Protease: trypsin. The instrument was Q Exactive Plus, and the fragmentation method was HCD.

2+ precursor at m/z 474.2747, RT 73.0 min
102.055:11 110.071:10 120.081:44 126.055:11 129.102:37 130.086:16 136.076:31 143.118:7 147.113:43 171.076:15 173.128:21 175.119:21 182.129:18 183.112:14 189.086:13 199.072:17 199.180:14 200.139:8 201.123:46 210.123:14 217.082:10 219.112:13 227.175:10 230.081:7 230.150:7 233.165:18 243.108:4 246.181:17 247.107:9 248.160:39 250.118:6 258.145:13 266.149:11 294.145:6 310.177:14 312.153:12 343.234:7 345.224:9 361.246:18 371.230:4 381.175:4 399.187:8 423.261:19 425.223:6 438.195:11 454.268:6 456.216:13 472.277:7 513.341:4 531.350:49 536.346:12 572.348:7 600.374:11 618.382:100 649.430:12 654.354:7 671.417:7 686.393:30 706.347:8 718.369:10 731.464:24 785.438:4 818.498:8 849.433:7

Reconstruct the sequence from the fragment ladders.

Precursor record: m/z 474.2747 | charge 2+ | neutral mass 946.535 Da.

Take water plus a proton (19.018) as the start and read the y series from the C-terminus:
y1 147.113: +128.095 = K
y2 248.160: +101.047 = T
y3 361.246: +113.086 = L/I
y5 531.350: +170.104 = possibly A + V, or G + L/I (order not shown)
y6 618.382: +87.032 = S
y7 731.464: +113.082 = L/I
y8 818.498: +87.034 = S
Between the last y ion and the whole peptide (MH+): 129.04 = E

These singly charged ions give only part of the sequence: ESLS[170.104]LTK. I and L are not distinguished.

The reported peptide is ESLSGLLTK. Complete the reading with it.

GL weighs 170.106, for the gap of 170.104.
Whole peptide: calculated 946.534 Da, measured 946.535.

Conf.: high
Interpreted peaks: 102.06 (a1), 129.10 (y1-18), 130.09 (y1-17), 147.11 (y1), 173.13 (internal-SL-28), 183.11 (internal-SL-18), 189.09 (a2), 199.07 (b2-18), 199.18 (internal-LL-28), 201.12 (internal-SL), 217.08 (b2), 227.18 (internal-LL), 230.15 (y2-18), 248.16 (y2), 258.15 (internal-LSG), 312.15 (b3-18), 343.23 (y3-18), 361.25 (y3), 371.23 (internal-LSGL), 399.19 (b4-18), 513.34 (y5-18), 531.35 (y5), 600.37 (y6-18), 618.38 (y6), 731.46 (y7), 818.50 (y8)